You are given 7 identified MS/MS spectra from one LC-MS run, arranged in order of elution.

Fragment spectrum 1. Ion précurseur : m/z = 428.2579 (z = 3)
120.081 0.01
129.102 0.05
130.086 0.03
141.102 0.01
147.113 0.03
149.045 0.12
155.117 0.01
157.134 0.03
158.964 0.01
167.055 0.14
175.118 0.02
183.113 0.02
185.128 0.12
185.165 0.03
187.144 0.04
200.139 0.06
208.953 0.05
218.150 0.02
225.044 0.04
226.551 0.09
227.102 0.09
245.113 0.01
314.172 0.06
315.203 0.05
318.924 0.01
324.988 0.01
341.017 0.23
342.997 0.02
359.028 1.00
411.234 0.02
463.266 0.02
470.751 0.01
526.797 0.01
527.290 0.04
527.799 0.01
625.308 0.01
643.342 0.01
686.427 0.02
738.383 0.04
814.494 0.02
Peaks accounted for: 175.118 = y1 | 315.203 = y5^2+ | 686.427 = y6 | 814.494 = y8 | 200.139 = y3-17^2+ | 463.266 = y9-17^2+ | 527.290 = y11-17^2+ | 185.165 = a2
Sequence: IVGAQGAGVNKLR (highly likely)
Mass error: +0.1 ppm; Intensity explained: 10%; Bonds covered: 4 of 12; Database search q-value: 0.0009; Measured neutral mass: 1281.752 Da

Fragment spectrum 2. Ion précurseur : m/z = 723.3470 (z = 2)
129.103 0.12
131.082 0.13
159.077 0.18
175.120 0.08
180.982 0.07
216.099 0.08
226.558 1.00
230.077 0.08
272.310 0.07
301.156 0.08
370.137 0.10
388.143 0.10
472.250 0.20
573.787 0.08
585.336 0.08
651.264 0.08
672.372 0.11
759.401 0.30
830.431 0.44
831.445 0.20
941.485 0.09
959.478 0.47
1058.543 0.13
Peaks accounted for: 175.120 = y1 | 472.250 = y4 | 585.336 = y5 | 672.372 = y6 | 759.401 = y7 | 830.431 = y8 | 959.478 = y9 | 1058.543 = y10 | 159.077 = b2 | 216.099 = b3 | 388.143 = b5 | 941.485 = y9-18 | 370.137 = b5-18 | 131.082 = a2 | 230.077 = GGD internal
Sequence: SAGGDVEASSLPAER (almost certain)
Mass error: +0.0 ppm; Intensity explained: 60%; Bonds covered: 10 of 14; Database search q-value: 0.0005; Protein: Nucleoporin Nup186/Nup192/Nup205 (FOMPIDRAFT_1019944, S8EYE5); Location: 1479-1493; Measured neutral mass: 1444.679 Da

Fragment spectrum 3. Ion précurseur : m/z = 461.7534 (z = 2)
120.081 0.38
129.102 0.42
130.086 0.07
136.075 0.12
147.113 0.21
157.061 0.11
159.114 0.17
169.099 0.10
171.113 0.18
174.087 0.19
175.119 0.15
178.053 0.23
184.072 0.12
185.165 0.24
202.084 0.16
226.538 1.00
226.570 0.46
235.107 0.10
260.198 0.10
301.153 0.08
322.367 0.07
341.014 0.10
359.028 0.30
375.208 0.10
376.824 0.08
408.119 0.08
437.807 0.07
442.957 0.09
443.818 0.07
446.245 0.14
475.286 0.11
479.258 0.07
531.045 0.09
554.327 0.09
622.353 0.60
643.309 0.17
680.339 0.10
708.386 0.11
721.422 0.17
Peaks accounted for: 147.113 = y1 | 260.198 = y2 | 475.286 = y4 | 622.353 = y5 | 721.422 = y6 | 202.084 = b2 | 301.153 = b3 | 129.102 = y1-18 | 130.086 = y1-17 | 184.072 = b2-18 | 174.087 = a2 | 120.081 = immonium F
Sequence: NSVFSQLK (almost certain)
Mass error: +0.3 ppm; Intensity explained: 36%; Bonds covered: 5 of 7; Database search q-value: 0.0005; Measured neutral mass: 921.492 Da

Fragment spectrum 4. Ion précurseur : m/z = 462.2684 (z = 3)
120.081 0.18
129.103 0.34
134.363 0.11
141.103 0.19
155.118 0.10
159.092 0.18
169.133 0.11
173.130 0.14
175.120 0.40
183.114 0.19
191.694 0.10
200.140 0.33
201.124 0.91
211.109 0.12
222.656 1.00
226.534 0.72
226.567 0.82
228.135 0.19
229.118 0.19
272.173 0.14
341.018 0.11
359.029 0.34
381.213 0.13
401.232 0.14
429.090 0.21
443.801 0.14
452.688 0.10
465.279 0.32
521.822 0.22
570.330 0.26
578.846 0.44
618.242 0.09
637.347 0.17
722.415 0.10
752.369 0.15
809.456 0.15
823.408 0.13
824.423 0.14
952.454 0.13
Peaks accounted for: 175.120 = y1 | 222.656 = y3^2+ | 401.232 = y6^2+ | 465.279 = y7^2+ | 521.822 = y8^2+ | 578.846 = y9^2+ | 229.118 = b2 | 570.330 = y9-17^2+ | 211.109 = b2-18 | 201.124 = a2 | 200.140 = LN-28 internal | 228.135 = LN internal
Sequence: DLNLKLEDIRR (almost certain)
Mass error: -0.0 ppm; Intensity explained: 46%; Bonds covered: 6 of 10; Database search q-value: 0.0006; Protein: GOLD domain-containing protein (FOMPIDRAFT_1030349, S8FH54); Location: 150-160; Measured neutral mass: 1383.783 Da

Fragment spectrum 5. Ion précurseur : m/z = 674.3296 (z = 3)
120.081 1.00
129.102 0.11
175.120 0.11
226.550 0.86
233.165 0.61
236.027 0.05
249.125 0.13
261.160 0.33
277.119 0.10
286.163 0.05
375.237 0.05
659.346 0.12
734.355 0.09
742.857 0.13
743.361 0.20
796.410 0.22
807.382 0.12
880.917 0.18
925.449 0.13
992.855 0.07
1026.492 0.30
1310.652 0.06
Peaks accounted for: 175.120 = y1 | 659.346 = y5 | 796.410 = y6 | 925.449 = y7 | 1026.492 = y8 | 1310.652 = y11 | 742.857 = y13^2+ | 807.382 = y14^2+ | 880.917 = y15^2+ | 261.160 = b2 | 734.355 = y13-17^2+ | 233.165 = a2 | 249.125 = FE-28 internal | 277.119 = FE internal | 120.081 = immonium F | 743.361 = y13^2+ isotope
Sequence: FLFESSGNITEHNLQER (almost certain)
Mass error: +1.0 ppm; Intensity explained: 76%; Bonds covered: 9 of 16; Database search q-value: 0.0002; Protein: Nicotinate-nucleotide pyrophosphorylase [carboxylating] (FOMPIDRAFT_1040358, S8FQQ5); Location: 247-263; Measured neutral mass: 2019.967 Da

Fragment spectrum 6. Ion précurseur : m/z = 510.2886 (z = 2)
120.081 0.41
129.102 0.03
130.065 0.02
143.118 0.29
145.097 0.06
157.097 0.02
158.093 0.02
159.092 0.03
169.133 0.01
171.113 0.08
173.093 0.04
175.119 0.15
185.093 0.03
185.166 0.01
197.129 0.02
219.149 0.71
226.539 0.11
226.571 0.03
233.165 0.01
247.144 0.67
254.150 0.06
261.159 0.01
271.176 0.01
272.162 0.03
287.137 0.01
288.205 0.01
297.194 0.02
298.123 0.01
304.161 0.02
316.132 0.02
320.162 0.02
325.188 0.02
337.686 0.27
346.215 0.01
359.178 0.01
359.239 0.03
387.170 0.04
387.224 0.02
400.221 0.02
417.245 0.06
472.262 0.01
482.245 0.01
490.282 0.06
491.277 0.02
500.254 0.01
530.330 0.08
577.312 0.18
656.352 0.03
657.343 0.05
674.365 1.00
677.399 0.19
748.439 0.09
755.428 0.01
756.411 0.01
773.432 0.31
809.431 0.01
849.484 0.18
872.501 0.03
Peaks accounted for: 175.119 = y1 | 288.205 = y2 | 359.239 = y3 | 490.282 = y4 | 577.312 = y5 | 674.365 = y6 | 337.686 = y6^2+ | 773.432 = y7 | 387.224 = y7^2+ | 872.501 = y8 | 247.144 = b2 | 346.215 = b3 | 158.093 = y1-17 | 271.176 = y2-17 | 656.352 = y6-18 | 657.343 = y6-17 | 755.428 = y7-18 | 756.411 = y7-17 | 219.149 = a2 | 157.097 = PS-28 internal | 169.133 = VP-28 internal | 185.093 = PS internal | 197.129 = VP internal | 298.123 = PSM-18 internal | 316.132 = PSM internal | 387.170 = PSMA internal | 500.254 = PSMAL internal | 120.081 = immonium F
Sequence: FVVPSMALR (almost certain)
Mass error: -0.7 ppm; Intensity explained: 72%; Bonds covered: 8 of 8; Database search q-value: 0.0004; Protein: Acyl-CoA dehydrogenase NM domain-like protein (FOMPIDRAFT_1022729, S8FX83); Location: 366-374; Measured neutral mass: 1018.563 Da
Likely also present: GITAFIIER (2+, m/z 510.30): 171.113 = b2 | 272.162 = b3 | 304.161 = y2 | 417.245 = y3 | 530.330 = y4 | 677.399 = y5 | 748.439 = y6 | 849.484 = y7

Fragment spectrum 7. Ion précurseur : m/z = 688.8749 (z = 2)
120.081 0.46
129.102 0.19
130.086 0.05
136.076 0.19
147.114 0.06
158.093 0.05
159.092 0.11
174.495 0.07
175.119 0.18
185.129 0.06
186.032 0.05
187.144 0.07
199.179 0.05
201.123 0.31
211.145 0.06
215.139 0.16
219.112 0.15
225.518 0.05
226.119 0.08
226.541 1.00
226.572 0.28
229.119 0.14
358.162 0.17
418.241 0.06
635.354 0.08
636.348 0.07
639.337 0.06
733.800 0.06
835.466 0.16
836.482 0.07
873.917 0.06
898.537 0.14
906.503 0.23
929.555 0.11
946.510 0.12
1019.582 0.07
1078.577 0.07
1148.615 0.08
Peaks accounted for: 175.119 = y1 | 635.354 = y5 | 835.466 = y7 | 418.241 = y7^2+ | 906.503 = y8 | 1019.582 = y9 | 1148.615 = y10 | 229.119 = b2 | 358.162 = b3 | 158.093 = y1-17 | 201.123 = a2 | 120.081 = immonium F
Sequence: DIELATVAEFLR (almost certain)
Mass error: +0.4 ppm; Intensity explained: 37%; Bonds covered: 6 of 11; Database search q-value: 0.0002; Protein: Uncharacterized protein (FOMPIDRAFT_1138867, S8EN94); Location: 536-547; Measured neutral mass: 1375.735 Da

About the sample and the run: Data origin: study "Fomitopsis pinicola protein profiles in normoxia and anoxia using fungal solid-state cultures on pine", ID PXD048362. The sample was obtained from Fomitopsis pinicola. Proteins were subjected to digestion with trypsin. The mass spectrometer used for acquisition was Orbitrap Exploris 480.